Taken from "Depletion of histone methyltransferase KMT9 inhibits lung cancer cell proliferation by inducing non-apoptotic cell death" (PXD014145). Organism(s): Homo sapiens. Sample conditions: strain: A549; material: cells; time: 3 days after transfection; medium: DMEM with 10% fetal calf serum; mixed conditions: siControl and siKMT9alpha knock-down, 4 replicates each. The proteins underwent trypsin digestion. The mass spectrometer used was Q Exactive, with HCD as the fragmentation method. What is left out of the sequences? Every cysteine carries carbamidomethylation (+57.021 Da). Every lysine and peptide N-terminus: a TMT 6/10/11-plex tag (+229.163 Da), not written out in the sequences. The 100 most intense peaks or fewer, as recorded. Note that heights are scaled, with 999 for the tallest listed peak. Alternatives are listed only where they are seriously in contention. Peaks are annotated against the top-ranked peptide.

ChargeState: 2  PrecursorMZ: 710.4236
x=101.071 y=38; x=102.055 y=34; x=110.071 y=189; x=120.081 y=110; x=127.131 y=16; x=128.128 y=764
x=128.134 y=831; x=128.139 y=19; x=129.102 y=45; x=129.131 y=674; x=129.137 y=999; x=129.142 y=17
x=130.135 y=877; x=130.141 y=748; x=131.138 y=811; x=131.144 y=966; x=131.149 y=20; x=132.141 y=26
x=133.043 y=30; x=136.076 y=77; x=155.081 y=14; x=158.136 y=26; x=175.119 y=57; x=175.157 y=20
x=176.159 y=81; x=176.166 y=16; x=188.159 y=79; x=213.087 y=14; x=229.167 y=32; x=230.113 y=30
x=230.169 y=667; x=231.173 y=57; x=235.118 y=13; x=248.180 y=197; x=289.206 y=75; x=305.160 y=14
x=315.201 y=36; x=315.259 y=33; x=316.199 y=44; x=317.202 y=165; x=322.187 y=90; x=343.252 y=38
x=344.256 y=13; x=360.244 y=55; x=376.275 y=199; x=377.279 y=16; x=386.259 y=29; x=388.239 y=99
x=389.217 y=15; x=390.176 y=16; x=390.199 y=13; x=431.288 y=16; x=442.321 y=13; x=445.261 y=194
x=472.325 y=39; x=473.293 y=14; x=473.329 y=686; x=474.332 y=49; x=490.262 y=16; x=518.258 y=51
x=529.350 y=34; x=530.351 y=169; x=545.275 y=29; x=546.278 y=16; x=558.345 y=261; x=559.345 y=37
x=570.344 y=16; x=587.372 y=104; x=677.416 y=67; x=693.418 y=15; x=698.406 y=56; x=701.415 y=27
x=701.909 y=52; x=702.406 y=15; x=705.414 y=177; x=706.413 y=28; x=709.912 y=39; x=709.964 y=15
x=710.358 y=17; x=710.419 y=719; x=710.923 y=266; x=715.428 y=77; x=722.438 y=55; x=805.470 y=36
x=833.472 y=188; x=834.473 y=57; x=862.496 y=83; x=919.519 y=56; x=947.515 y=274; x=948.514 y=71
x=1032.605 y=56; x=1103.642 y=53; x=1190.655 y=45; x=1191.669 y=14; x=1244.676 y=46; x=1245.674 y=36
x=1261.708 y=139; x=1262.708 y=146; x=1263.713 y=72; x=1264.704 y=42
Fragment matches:
  376.275 y1 +K
  473.329 y2 +P
  587.372 y3 +N
  715.428 y4 +Q
  862.496 y5 +F
  1032.605 y7 +GL
  1103.642 y8 +A
  317.202 b1 +S
  388.239 b2 +A
  445.261 b3 +G
  558.345 b4 +L
  705.414 b5 +F
  833.472 b6 +Q
  947.515 b7 +N
  570.344 y3-NH3
  698.406 y4-NH3
  289.206 a1
  360.244 a2
  530.351 a4
  677.416 a5
  919.519 a7
  701.415 precursor-H2O(2+)
  701.909 precursor-NH3(2+)
  710.419 precursor(2+)
  389.217 LFQ internal
  390.176 FQN internal
  101.071 imm(Q)
  120.081 imm(F)
  230.169 whole tag
  127.131 reporter
  128.128 reporter
  128.134 reporter
  128.139 reporter
  129.131 reporter
  129.137 reporter
  129.142 reporter
  130.135 reporter
  130.141 reporter
  131.138 reporter
  131.144 reporter
  131.149 reporter
  132.141 reporter+i
  231.173 whole tag+i
  377.279 y1+i
  474.332 y2+i
  559.345 b4+i
  702.406 precursor-NH3(2+)+i
  706.413 b5+i
  710.923 precursor(2+)+i
  834.473 b6+i
  948.514 b7+i
Proposed peptides:
1. SAGLFQNPK (99%)
Theoretical neutral mass: 1418.8287 Da
Mass error: +2.7 ppm
Explained intensity: 85%
Backbone bonds with an ion: 8 of 8
Protein: Copper chaperone for superoxide dismutase (CCS, O14618)
Taxon: Homo sapiens
Measured neutral mass: 1418.833 Da
Order not shown by the fragments: none